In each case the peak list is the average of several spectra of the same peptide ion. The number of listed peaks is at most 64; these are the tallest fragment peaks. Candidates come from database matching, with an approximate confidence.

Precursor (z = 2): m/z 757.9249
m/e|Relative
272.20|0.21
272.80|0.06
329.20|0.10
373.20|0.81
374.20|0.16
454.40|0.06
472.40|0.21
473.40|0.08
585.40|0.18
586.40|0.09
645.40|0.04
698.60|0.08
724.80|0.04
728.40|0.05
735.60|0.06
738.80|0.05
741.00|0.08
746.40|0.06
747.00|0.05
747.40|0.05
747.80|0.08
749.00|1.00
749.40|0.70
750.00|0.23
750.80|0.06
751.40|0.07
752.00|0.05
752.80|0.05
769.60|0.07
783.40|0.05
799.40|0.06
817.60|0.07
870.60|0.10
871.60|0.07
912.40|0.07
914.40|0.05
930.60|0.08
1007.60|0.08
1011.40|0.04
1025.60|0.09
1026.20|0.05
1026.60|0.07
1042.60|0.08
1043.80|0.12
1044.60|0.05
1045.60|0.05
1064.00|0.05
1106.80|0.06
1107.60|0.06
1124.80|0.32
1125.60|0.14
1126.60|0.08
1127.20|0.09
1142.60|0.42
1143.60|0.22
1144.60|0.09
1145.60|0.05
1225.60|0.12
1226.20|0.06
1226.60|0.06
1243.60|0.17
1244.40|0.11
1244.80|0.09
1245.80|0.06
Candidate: SEELSVTALIVTPR - almost certain, 99%
PTMs: none
Molecular formula: C66H115N17O23
Calculated monoisotopic mass: 1513.8352 Da
Assignments: 272.20 y2, 373.20 y3, 374.20 y3 iso1, 454.40 y4-H2O, 472.40 y4, 473.40 y4 iso1, 585.40 y5, 586.40 y5 iso1, 645.40 b6, 698.60 y6, 728.40 b7-H2O, 746.40 b7, 749.00 p-H2O^2+, 751.40 y7-H2O, 769.60 y7, 799.40 b8-H2O, 817.60 b8, 870.60 y8, 912.40 b9-H2O, 930.60 b9, 1025.60 b10-H2O, 1043.80 b10, 1124.80 b11-H2O, 1142.60 b11, 1143.60 b11 iso1, 1225.60 b12-H2O, 1243.60 b12, 1244.40 b12 iso1

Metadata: Sample from Danio rerio. The peptide ions were fragmented by CID. Fragment masses are of low resolution, good to about 0.5 m/z.